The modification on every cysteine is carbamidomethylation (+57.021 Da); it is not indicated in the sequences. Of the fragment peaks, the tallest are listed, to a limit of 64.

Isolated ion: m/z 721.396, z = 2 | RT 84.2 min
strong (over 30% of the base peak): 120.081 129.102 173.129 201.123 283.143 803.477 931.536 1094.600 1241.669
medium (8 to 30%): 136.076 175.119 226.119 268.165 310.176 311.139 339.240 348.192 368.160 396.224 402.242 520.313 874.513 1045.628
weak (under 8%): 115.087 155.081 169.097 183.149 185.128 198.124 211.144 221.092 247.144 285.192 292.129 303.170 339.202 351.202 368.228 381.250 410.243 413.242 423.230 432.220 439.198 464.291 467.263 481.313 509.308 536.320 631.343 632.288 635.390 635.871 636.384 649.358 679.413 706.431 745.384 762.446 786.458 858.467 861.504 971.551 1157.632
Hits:
#1 TVFYGAPAVITFR	0.99
PTMs: none | Share of listed intensity explained: 73% | Organism: Solanum lycopersicum | Precursor neutral mass: 1440.777 Da | Order not shown by the fragments: T1-V2, T11-F12
Interpreted peaks: imm F at 120.081, imm Y at 136.076, int(AP) at 169.097, a2 at 173.129, y1 at 175.119, b2 at 201.123, int(YG) at 221.092, int(GAP) at 226.119, int(VF) at 247.144, int(PAV) at 268.165, int(FY-CO) at 283.143, int(YGA) at 292.129, int(FY) at 311.139, int(APAV) at 339.202, b3 at 348.192, int(FYG) at 368.160, int(PAVI) at 381.250, y7++ at 402.242, y3 at 423.230, int(FYGA) at 439.198, y4 at 536.320, y5 at 635.390, y6 at 706.431, y7-NH3 at 786.458, y7 at 803.477, y8 at 874.513, y9 at 931.536, y10 at 1094.600, y11 at 1241.669

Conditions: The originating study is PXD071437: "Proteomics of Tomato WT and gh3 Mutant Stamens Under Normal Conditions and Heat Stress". Derived from Solanum lycopersicum. Stamens ground, lysed in SDT buffer, FASP tryptic digestion, nano-UPLC coupled to Q Exactive Plus orbitrap mass spectrometer. The sample: strain: Micro-Tom; material: stamens from 10 mm floral buds. The proteins underwent trypsin digestion.